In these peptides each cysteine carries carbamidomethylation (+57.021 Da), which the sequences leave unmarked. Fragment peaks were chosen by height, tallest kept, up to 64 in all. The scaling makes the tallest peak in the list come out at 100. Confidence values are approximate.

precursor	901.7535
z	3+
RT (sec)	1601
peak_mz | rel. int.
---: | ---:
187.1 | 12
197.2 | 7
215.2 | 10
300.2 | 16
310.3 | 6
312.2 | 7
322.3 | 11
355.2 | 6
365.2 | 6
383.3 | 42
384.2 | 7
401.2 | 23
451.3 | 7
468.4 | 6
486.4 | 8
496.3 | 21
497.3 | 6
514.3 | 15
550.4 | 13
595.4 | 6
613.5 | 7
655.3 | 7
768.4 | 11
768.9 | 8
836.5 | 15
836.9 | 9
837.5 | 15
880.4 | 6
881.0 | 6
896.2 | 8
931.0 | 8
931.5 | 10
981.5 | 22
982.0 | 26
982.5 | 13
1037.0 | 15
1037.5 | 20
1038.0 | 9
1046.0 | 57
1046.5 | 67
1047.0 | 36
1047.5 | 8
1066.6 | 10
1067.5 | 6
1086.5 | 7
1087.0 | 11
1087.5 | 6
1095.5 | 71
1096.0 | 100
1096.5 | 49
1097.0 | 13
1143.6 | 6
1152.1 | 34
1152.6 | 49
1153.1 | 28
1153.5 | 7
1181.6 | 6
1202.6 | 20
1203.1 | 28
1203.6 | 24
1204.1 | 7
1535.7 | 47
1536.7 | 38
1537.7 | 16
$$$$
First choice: ADLTLVETTSHPQEDTEGNDVEFR, very strong
Modifications: none; Monoisotopic mass: 2702.2307 Da; Error: +2.9 ppm; Share of listed intensity explained: 48%; Protein: PEFG-CTERM sorting domain-containing protein (Nmar_1684, A9A2Q3); Organism: Nitrosopumilus maritimus; Precursor neutral mass: 2702.239 Da; Order taken from the database: A1-D2, P12-E14, T16-E17, G18-D20, F23-R24
Peak identities: y19++ = 1095.5, y18++ = 1046.0, y13 = 1535.7, b4-H2O = 383.3, y13 isotope = 1536.7, y20++ = 1152.1, b4 = 401.2, y17++ = 981.5, b5-H2O = 496.3, y21++ = 1202.6, b3 = 300.2, y18-H2O++ = 1037.0, y7 = 836.5, b5 = 514.3, y4 = 550.4, b2 = 187.1, y13++ or y20+++ = 768.4, y2 = 322.3, y9 = 1066.6, y14++ = 836.9, a5 = 486.4, y16++ = 931.0, y3 = 451.3, b6 = 613.5, b4-H2O isotope = 384.2, y19-H2O++ = 1086.5, y10 = 1181.6, y15++ = 880.4, y9 isotope = 1067.5, b6-H2O = 595.4, b5-H2O isotope = 497.3

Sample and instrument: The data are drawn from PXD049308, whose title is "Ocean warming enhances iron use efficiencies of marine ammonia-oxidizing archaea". The sample originates from Nitrosopumilus maritimus SCM1. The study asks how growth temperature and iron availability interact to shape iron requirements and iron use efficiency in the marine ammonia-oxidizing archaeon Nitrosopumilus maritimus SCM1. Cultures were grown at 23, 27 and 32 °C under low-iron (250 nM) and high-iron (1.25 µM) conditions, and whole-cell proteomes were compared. Sample details: strain: SCM1; material: whole cells; medium: trace metal clean medium with 1 mM ammonia. The peptides result from digestion with trypsin. Spectra from Orbitrap Fusion. Fragment masses are of low resolution, good to about 0.5 m/z.